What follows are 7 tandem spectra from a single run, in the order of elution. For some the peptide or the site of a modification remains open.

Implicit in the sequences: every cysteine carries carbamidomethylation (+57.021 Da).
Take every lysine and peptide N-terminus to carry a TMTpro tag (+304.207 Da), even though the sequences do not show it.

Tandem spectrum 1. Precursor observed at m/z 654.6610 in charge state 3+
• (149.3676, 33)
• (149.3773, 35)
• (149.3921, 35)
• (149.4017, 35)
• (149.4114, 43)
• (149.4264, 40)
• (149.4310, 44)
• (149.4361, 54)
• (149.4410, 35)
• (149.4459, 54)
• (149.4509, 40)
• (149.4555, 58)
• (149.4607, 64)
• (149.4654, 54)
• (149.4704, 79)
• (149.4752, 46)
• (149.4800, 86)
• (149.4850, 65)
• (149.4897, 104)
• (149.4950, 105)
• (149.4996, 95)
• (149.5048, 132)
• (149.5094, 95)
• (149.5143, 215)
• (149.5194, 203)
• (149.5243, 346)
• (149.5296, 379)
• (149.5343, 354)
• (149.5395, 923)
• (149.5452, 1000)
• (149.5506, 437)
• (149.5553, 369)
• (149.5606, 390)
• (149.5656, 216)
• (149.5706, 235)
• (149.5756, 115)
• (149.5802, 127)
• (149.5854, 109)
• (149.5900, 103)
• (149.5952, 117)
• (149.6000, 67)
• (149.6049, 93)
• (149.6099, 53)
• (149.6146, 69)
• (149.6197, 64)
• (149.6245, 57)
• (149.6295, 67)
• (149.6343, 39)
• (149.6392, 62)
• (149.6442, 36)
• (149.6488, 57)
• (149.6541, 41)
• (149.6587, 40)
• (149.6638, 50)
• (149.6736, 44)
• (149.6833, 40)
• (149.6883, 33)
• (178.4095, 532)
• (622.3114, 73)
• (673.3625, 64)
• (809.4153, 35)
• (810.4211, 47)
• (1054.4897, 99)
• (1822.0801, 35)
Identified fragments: 673.36 y6, 810.42 y7 +H, 1054.49 y9 +DE, 809.42 b4
Suggested sequence: QTM(ox)QVDEHARPQTT
Match confidence: 50%
Precursor neutral mass: 1960.961 Da

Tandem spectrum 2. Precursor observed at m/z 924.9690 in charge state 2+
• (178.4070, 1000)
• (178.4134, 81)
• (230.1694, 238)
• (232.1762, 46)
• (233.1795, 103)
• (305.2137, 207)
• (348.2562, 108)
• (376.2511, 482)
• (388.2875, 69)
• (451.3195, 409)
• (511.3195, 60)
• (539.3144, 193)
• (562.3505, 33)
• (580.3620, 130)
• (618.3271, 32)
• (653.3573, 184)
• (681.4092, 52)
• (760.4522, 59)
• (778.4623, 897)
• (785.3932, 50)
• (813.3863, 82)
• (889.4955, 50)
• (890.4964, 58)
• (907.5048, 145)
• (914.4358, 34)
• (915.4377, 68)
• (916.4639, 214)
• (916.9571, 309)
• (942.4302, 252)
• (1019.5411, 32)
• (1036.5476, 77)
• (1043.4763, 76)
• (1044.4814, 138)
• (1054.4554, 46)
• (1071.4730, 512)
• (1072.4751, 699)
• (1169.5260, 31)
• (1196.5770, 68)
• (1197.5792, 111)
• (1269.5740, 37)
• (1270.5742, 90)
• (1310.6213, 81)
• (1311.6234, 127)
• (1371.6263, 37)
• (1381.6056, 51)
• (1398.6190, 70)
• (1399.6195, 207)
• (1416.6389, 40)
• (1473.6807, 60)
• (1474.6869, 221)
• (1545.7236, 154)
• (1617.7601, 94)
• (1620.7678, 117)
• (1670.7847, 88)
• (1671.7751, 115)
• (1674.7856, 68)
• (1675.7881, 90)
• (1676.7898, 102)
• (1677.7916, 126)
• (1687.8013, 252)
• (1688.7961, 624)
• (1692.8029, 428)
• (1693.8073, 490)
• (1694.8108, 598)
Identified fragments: 451.32 y1 +K, 580.36 y2 +E, 681.41 y3 +T, 778.46 y4 +P, 907.50 y5 +E, 1036.55 y6 +E, 1196.58 y7 +C, 1310.62 y8 +N, 1473.68 y9 +Y, 376.25 b1 +A, 539.31 b2 +Y, 653.36 b3 +N, 813.39 b4 +C, 942.43 b5 +E, 1071.47 b6 +E, 1269.57 b8 +PT, 1398.62 b9 +E, 562.35 y2-H2O, 760.45 y4-H2O, 889.50 y5-H2O, 1054.46 b6-NH3, 348.26 a1, 511.32 a2, 785.39 a4, 914.44 a5, 1043.48 a6, 305.21 cleaved tag, 1311.62 y8 iso1
Suggested sequence: AYNCEEPTEK
Match confidence: 99%
Calculated monoisotopic mass: 1847.9221 Da
Precursor error: +0.7 ppm
Precursor neutral mass: 1847.923 Da

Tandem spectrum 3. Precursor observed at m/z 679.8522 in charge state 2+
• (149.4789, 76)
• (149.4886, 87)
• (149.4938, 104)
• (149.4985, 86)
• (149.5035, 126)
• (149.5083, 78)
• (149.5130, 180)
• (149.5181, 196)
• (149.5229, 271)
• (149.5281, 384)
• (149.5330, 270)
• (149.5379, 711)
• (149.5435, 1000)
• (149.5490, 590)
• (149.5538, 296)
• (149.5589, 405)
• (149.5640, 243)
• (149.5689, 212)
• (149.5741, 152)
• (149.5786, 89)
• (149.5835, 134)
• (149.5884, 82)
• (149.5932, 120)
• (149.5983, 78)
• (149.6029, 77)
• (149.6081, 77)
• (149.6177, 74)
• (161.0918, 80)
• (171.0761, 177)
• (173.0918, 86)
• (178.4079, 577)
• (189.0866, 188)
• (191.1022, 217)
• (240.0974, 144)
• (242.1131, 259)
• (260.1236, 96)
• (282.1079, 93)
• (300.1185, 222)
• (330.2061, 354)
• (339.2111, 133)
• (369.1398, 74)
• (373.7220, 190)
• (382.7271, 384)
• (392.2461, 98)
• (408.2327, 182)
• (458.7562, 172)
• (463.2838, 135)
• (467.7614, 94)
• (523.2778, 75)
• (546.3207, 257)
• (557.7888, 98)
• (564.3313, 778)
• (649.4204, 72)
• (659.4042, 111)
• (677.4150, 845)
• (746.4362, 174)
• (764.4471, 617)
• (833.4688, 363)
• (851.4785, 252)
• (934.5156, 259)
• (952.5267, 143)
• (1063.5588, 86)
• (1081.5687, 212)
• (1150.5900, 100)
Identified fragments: 191.10 y2 +TA, 392.25 b1 +S, 463.28 b2 +A, 564.33 b3 +T, 677.42 b4 +L, 764.45 b5 +S, 851.48 b6 +S, 952.53 b7 +T, 1081.57 b8 +E, 173.09 y2-H2O, 260.12 y3-H2O, 546.32 b3-H2O, 659.40 b4-H2O, 746.44 b5-H2O, 833.47 b6-H2O, 934.52 b7-H2O, 1063.56 b8-H2O, 1150.59 b9-H2O, 649.42 a4
Suggested sequence: SATLSSTESTA
Match confidence: 99%
Calculated monoisotopic mass: 1357.6897 Da
Precursor error: +0.1 ppm
Precursor neutral mass: 1357.690 Da

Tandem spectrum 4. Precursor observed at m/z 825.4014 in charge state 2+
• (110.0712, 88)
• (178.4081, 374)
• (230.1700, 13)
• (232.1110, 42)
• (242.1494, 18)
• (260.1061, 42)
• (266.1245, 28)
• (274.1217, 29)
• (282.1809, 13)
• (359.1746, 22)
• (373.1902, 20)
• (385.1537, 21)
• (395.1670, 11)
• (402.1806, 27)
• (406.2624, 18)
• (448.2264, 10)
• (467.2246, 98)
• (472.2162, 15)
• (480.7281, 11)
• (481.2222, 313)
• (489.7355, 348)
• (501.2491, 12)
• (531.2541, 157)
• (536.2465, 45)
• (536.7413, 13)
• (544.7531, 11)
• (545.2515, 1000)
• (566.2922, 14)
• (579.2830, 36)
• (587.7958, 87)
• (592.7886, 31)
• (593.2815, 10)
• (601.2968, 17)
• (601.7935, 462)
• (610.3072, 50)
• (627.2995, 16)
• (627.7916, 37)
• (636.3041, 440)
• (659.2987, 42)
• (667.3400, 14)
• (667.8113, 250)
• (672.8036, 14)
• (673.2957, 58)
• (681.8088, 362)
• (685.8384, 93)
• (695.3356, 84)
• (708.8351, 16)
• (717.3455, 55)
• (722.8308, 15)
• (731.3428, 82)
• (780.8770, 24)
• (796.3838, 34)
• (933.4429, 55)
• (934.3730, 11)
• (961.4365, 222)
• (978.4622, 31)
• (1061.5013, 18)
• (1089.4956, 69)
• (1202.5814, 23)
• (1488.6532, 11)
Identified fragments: 448.23 y4, 406.26 b1 +T, 566.29 b2 +C, 695.34 b3 +E, 961.44 b5 +EH, 481.22 b5++, 1089.50 b6 +Q, 545.25 b6++, 1202.58 b7 +L, 601.79 b7++, 681.81 b8++ +C, 731.34 b9++ +V, 780.88 b10++ +V, 472.22 b5-H2O++, 536.25 b6-H2O++, 536.74 b6-NH3++, 592.79 b7-H2O++, 593.28 b7-NH3++, 672.80 b8-H2O++, 673.30 b8-NH3++, 722.83 b9-NH3++, 667.34 a3, 933.44 a5, 1061.50 a6, 232.11 internal CV-CO, 242.15 internal QL, 260.11 internal CV, 266.12 internal HQ, 274.12 internal LC, 359.17 internal CVV, 373.19 internal LCV, 395.17 internal EHQ, 402.18 internal QLC, 501.25 internal QLCV, 110.07 imm. H
Suggested sequence: TCEEHQLCVVA
Match confidence: 99%
Calculated monoisotopic mass: 1648.7874 Da
Precursor error: +0.5 ppm
Precursor neutral mass: 1648.788 Da

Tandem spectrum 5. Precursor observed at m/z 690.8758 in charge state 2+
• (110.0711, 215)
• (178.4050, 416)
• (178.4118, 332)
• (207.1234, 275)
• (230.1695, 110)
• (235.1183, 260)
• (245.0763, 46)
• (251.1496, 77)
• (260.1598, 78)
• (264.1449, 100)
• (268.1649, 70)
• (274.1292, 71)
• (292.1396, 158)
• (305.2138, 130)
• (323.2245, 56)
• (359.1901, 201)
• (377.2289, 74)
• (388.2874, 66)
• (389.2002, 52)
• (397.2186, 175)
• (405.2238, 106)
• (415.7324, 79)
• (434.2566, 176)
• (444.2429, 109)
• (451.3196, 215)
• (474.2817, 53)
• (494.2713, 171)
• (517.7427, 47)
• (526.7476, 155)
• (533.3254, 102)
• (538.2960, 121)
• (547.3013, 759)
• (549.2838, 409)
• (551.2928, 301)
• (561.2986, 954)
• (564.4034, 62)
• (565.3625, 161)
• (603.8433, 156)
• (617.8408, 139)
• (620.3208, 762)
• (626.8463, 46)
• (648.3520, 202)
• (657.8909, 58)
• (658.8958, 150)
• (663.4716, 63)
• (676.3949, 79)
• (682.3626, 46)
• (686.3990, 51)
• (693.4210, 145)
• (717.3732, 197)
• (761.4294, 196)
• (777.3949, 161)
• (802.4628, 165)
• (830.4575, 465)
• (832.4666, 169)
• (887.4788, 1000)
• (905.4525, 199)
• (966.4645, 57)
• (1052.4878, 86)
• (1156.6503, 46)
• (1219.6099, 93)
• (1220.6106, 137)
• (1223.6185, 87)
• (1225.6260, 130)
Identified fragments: 260.16 y2 +LQ, 397.22 y3 +H, 494.27 y4 +P, 551.29 y5 +G, 761.43 y7 +PI, 832.47 y8 +A, 434.26 b1 +E, 549.28 b2 +D, 620.32 b3 +A, 717.37 b4 +P, 830.46 b5 +I, 887.48 b6 +G, 561.30 b8++ +PH, 617.84 b9++ +L, 802.46 a5, 682.36 parent-NH3++, 207.12 internal PH-CO, 235.12 internal PH, 251.15 internal HL, 268.16 internal PIG, 292.14 internal GPH, 405.22 internal IGPH, 110.07 imm. H, 305.21 cleaved tag
Suggested sequence: EDAPIGPHLQ
Match confidence: 99%
Calculated monoisotopic mass: 1379.7370 Da
Precursor error: +0.1 ppm
Precursor neutral mass: 1379.737 Da

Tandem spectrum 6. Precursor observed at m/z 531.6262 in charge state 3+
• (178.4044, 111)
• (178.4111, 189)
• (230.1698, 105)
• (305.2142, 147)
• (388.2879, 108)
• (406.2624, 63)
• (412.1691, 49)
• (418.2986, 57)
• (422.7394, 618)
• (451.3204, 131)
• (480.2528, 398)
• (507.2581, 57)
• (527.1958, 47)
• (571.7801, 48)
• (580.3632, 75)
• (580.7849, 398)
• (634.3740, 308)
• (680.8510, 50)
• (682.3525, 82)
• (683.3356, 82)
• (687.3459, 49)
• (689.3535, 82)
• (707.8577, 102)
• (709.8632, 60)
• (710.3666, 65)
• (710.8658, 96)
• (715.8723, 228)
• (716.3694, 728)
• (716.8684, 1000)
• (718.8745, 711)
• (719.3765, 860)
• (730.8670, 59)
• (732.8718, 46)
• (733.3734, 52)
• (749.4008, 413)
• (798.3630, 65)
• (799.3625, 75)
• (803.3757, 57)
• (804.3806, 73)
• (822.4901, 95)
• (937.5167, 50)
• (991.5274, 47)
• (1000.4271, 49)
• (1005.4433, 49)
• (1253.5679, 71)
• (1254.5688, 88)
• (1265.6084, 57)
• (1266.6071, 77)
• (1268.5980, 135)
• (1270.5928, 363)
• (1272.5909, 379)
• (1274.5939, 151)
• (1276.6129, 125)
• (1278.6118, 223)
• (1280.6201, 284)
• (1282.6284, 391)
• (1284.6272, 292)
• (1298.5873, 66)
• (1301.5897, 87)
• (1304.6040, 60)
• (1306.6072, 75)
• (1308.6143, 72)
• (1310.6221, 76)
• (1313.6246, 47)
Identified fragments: 451.32 y1 +K, 422.74 y4++ +LEE(na), 480.25 y5++ +D, 406.26 b1 +T, 634.37 b3 +ID, 749.40 b4 +D, 991.53 b6 +LE, 305.21 cleaved tag
Suggested sequence: TIDDLEEK and a sodium ion in place of a proton (+21.982 Da), position not fixed by the fragments
Match confidence: 90%
Precursor neutral mass: 1591.857 Da

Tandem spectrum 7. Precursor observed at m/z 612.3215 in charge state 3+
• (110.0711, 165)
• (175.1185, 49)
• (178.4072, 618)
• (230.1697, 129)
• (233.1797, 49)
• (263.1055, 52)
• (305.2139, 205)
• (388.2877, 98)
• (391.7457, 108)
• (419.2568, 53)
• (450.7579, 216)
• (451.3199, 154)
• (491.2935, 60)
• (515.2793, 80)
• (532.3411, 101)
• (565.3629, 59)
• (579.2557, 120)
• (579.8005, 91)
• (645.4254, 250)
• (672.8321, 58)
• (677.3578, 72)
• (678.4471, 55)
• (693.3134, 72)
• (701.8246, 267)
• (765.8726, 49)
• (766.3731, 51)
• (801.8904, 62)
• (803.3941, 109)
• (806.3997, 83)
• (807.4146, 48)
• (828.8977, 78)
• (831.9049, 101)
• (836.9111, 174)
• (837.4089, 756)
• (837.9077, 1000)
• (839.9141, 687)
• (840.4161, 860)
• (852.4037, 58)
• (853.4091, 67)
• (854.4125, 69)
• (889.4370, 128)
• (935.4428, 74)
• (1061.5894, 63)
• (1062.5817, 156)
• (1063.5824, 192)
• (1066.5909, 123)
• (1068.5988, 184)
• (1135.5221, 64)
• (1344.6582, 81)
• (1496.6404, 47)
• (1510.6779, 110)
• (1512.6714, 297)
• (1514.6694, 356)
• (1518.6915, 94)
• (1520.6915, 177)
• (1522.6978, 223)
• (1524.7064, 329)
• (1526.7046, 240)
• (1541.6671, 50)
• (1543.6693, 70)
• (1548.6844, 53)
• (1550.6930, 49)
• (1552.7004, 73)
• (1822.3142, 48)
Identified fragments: 451.32 y1 +K, 565.36 y2 +N, 678.45 y3 +L, 450.76 y5++ +AE(na), 515.28 y6++ +E, 579.80 y7++ +E, 1344.66 y9 +GE, 672.83 y9++, 491.29 b1 +W, 677.36 b3 +GE, 806.40 b4 +E, 935.44 b5 +E, 305.21 cleaved tag
Suggested sequence: WGEEEAELNK and a sodium ion in place of a proton (+21.982 Da), position not fixed by the fragments
Match confidence: 40%
Precursor neutral mass: 1833.943 Da

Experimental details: Taxon: Homo sapiens. The study asks whether O-acetyl-ADP-ribose, a byproduct of sirtuin deacetylation, and related metabolites bind proteins. HCT116 cell lysates were treated with water or each metabolite, heated over a temperature gradient, and the soluble proteome was quantified in one TMTpro multiplex using a proteome integral solubility (PISA) assay. The runs are basic reversed-phase fractions of that single multiplex. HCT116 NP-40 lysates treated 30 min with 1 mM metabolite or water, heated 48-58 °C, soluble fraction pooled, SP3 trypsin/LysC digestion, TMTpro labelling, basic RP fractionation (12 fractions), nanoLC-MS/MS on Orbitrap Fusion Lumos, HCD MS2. The sample: strain: HCT116; material: cell lysate; extract: soluble fraction after 48-58 °C heat gradient; multiplexed treatments: water control, O-acetyl-ADP-ribose, ADP-ribose, nicotinamide, NAD, AMP (1 mM each). Protease for the digest: trypsin. Acquisition: HCD on Orbitrap Fusion Lumos.